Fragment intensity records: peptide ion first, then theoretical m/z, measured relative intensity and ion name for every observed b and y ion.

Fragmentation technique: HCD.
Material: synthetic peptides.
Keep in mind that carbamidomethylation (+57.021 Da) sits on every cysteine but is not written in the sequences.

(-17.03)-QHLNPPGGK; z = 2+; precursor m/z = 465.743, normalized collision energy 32
1) 147.113:7 [y1]
2) 204.134:4 [y2]
3) 228.134:2 [y5(2+)]
4) 249.098:88 [b2]
5) 261.156:5 [y3]
6) 358.208:21 [y4]
7) 362.182:29 [b3]
8) 410.227:2 [y8(2+)]
9) 455.261:100 [y5]
10) 476.225:35 [b4]
11) 569.304:20 [y6]
12) 573.278:4 [b5]
13) 682.388:10 [y7]
14) 784.374:2 [b8]

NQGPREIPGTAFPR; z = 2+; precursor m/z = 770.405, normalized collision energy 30
1) 175.119:34 [y1]
2) 243.109:22 [b2]
3) 272.172:29 [y2]
4) 419.240:12 [y3]
5) 475.246:3 [b9(2+)]
6) 490.277:9 [y4]
7) 525.770:12 [b10(2+)]
8) 553.284:7 [b5]
9) 561.289:14 [b11(2+)]
10) 591.325:5 [y5]
11) 620.844:12 [y11(2+)]
12) 634.823:7 [b12(2+)]
13) 649.354:19 [y12(2+)]
14) 682.327:16 [b6]
15) 683.349:5 [b13(2+)]
16) 713.383:7 [y13(2+)]
17) 745.399:100 [y7]
18) 795.411:31 [b7]
19) 858.483:29 [y8]
20) 949.485:5 [b9]
21) 987.526:19 [y9]
22) 1050.533:7 [b10]
23) 1121.570:31 [b11]
24) 1268.638:60 [b12]
25) 1365.691:10 [b13]

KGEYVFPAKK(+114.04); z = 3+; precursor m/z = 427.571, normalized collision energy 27
1) 261.156:5 [y1]
2) 279.174:19 [y4(2+)]
3) 315.166:4 [b3]
4) 352.708:4 [y5(2+)]
5) 389.251:11 [y2]
6) 460.288:8 [y3]
7) 478.230:27 [b4]
8) 557.341:74 [y4]
9) 577.298:100 [b5]
10) 704.409:9 [y5]
11) 724.366:18 [b6]
12) 892.456:3 [b8]
13) 1020.551:2 [b9]